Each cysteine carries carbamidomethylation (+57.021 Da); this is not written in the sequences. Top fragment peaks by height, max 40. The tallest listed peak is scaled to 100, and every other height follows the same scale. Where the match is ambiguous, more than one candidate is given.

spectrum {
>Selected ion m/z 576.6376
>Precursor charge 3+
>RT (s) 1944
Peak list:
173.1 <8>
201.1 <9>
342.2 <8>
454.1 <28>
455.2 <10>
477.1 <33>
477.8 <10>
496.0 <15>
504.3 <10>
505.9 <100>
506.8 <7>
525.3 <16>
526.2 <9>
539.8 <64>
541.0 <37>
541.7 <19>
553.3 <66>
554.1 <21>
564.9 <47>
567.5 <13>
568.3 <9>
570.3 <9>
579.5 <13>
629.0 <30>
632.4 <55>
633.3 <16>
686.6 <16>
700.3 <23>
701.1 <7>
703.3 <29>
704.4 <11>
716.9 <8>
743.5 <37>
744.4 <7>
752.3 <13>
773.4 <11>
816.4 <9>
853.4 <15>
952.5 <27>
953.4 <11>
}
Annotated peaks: y6 632.4, y7 +A 703.3, y8 +L 816.4, y9++ +H 477.1, y10++ +G 505.9, y11++ +F 579.5, y12++ +V 629.0, y13++ +D 686.6, y14++ +N 743.5, y14+++ 496.0, y3-NH3 342.2, b4-H2O 454.1, b5-H2O 553.3, b6-H2O 700.3, b9-H2O++ 504.3, b10-H2O++ 539.8, b4-H2O iso1 455.2, b5-H2O iso1 554.1, y6 iso1 633.3, b6-H2O iso1 701.1, y7 iso1 704.4
Putative peptide: EINDVFGHLAGDTVLK
Reliability: secure
Mods: none
Formula: C77H122N20O25
Monoisotopic mass: 1726.8890 Da
Precursor error: +1.1 ppm
Matched intensity: 68%
Bond coverage: 9 of 15
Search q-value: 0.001
Order taken from the database: E1-I2, G11-K16

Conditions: Sample from Eubacterium limosum. Experimental condition: strain: ATCC 8486; genome: CP019962.1; material: cells; treatment: gamma-butyrobetaine as growth substrate; dose: 50 mM; medium: defined anaerobic low salt medium. Cleaved with trypsin. Spectra were acquired on Orbitrap Fusion. Low-resolution MS/MS; allow 0.5 m/z on fragment masses.